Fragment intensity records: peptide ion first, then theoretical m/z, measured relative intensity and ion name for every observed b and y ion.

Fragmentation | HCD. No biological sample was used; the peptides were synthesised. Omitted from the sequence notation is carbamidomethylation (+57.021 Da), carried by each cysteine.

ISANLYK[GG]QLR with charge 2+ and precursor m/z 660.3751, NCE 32
175.119   17 (y1)
201.123   18 (b2)
272.160   2 (b3)
288.203   11 (y2)
386.203   23 (b4)
411.235   5 (y5^2)
416.262   25 (y3)
467.777   8 (y6^2)
499.287   5 (b5)
516.777   2 (b8^2)
524.799   7 (y7^2)
560.317   7 (y8^2)
603.833   13 (y9^2)
658.399   48 (y4)
662.351   1 (b6)
821.463   100 (y5)
904.489   2 (b7)
934.547   43 (y6)
1032.547   4 (b8)
1048.590   37 (y7)
1119.627   29 (y8)
1206.659   27 (y9)

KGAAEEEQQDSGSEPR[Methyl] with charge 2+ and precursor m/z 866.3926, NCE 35
189.135   7 (y1)
257.161   5 (b3)
286.187   100 (y2)
328.198   9 (b4)
457.241   9 (b5)
559.283   11 (y5)
586.283   5 (b6)
646.315   44 (y6)
715.326   6 (b7)
761.342   36 (y7)
889.401   24 (y8)
1017.460   28 (y9)
1146.502   29 (y10)
1275.545   33 (y11)
1404.587   10 (y12)
1475.625   8 (y13)
1603.683   17 (y15)

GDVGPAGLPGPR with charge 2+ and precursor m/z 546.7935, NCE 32
173.056   5 (b2)
272.124   10 (b3)
272.172   1 (y2)
329.146   12 (b4)
329.193   4 (y3)
382.724   78 (y8^2)
411.235   23 (y9^2)
426.246   100 (y4)
460.769   3 (y10^2)
497.235   2 (b6)
539.330   10 (y5)
596.352   53 (y6)
667.389   28 (y7)
764.441   82 (y8)
821.463   71 (y9)
920.531   3 (y10)

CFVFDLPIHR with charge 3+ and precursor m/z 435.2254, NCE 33
156.593   2 (y2^2)
175.119   35 (y1)
261.661   37 (y4^2)
308.106   37 (b2)
312.178   28 (y2)
318.203   8 (y5^2)
407.175   29 (b3)
425.262   25 (y3)
449.251   5 (y7^2)
522.315   100 (y4)
554.243   2 (b4)
635.399   16 (y5)
669.270   6 (b5)
750.426   18 (y6)
897.494   9 (y7)

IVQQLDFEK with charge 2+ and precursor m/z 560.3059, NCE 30
147.113   17 (y1)
213.160   53 (b2)
276.155   7 (y2)
341.218   11 (b3)
423.224   24 (y3)
454.230   11 (y7^2)
503.764   8 (y8^2)
538.251   34 (y4)
651.335   43 (y5)
779.393   52 (y6)
907.452   100 (y7)
1006.520   41 (y8)

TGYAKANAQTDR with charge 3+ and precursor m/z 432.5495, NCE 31
159.076   47 (b2)
175.119   48 (y1)
290.146   10 (y2)
322.140   7 (b3)
389.198   1 (b8^2)
391.194   57 (y3)
393.177   3 (b4)
452.236   68 (y8^2)
487.754   71 (y9^2)
519.252   33 (y4)
521.272   2 (b5)
561.265   9 (b11^2)
569.286   43 (y10^2)
590.289   30 (y5)
592.309   6 (b6)
597.797   81 (y11^2)
704.332   48 (y6)
706.352   7 (b7)
775.369   100 (y7)
777.389   9 (b8)
903.464   18 (y8)
974.501   9 (y9)

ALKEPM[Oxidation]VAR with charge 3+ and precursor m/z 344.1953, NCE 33
175.119   38 (y1)
185.128   8 (b2)
246.156   31 (y2)
295.160   40 (y5^2)
313.223   2 (b3)
345.224   44 (y3)
423.729   19 (y7^2)
442.266   17 (b4)
480.271   2 (y8^2)
492.260   15 (y4)
539.319   4 (b5)
589.313   100 (y5)
718.355   31 (y6)
846.450   2 (y7)

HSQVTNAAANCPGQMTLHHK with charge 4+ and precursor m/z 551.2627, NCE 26
147.113   7 (y1)
225.098   2 (b2)
277.140   8 (b5^2)
284.172   8 (y2)
334.162   7 (b6^2)
353.157   13 (b3)
369.680   45 (b7^2)
405.199   10 (b8^2)
421.231   6 (y3)
452.225   39 (b4)
465.220   9 (y12^3)
524.771   41 (y9^2)
553.273   9 (b5)
577.754   3 (b11^2)
604.787   25 (y10^2)
635.362   3 (y5)
661.808   40 (y11^2)
667.316   48 (b6)
697.327   100 (y12^2)
732.845   68 (y13^2)
738.353   39 (b7)
768.364   31 (y14^2)
809.390   10 (b8)
825.385   23 (y15^2)
1048.536   23 (y9)

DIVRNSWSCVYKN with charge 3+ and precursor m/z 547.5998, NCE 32
131.081   4 (y2^2)
133.061   100 (y1)
229.118   64 (b2)
261.156   63 (y2)
342.163   20 (y5^2)
343.185   11 (b6^2)
385.679   6 (y6^2)
424.219   62 (y3)
436.225   10 (b7^2)
484.288   7 (b4)
523.287   44 (y4)
598.331   23 (b5)
683.318   39 (y5)
685.363   86 (b6)
706.841   64 (y11^2)
770.350   63 (y6)
871.442   30 (b7)
958.474   17 (b8)

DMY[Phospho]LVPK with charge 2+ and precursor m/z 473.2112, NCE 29
147.113   10 (y1)
244.166   100 (y2)
247.075   8 (b2)
343.234   11 (y3)
415.698   7 (y6^2)
456.318   9 (y4)
490.104   37 (b3)
603.188   16 (b4)
699.348   42 (y5)
702.257   2 (b5)
830.388   2 (y6)